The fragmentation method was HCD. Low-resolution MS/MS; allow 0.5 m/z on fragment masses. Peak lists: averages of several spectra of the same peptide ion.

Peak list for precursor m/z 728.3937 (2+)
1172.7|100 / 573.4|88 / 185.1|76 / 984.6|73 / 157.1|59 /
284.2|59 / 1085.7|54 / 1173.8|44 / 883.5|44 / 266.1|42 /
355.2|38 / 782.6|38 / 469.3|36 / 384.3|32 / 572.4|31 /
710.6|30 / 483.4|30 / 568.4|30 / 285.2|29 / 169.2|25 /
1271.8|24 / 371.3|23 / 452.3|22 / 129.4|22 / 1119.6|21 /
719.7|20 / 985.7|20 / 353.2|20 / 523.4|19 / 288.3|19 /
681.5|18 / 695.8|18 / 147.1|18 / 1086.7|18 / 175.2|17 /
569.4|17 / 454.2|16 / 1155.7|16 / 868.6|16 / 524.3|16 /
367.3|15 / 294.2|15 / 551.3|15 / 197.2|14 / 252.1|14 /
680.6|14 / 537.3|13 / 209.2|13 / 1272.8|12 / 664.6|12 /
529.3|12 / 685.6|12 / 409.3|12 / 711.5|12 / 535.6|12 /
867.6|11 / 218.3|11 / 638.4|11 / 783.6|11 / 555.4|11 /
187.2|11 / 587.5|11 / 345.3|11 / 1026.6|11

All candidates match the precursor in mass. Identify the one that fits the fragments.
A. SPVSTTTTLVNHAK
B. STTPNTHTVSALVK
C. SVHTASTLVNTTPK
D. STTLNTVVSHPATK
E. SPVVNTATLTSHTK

The answer is A, SPVSTTTTLVNHAK.

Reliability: 0.99
Annotated peaks: y1 = 147.1; a2 = 157.1; b2 = 185.1; y2 = 218.3; b3-H2O = 266.1; b3 = 284.2; b4-H2O = 353.2; y3 = 355.2; b4 = 371.3; y4-NH3 = 452.3; b5-H2O = 454.2; y4 = 469.3; y5-NH3 = 551.3; b6-H2O = 555.4; y5 = 568.4; b6 = 573.4; y6 = 681.5; parent-H2O++ = 719.7; y7 = 782.6; y7 iso1 = 783.6; y8 = 883.5; y9 = 984.6; y9 iso1 = 985.7; y10 = 1085.7; y10 iso1 = 1086.7; y11-NH3 = 1155.7; y11 = 1172.7; y11 iso1 = 1173.8; y12 = 1271.8; y12 iso1 = 1272.8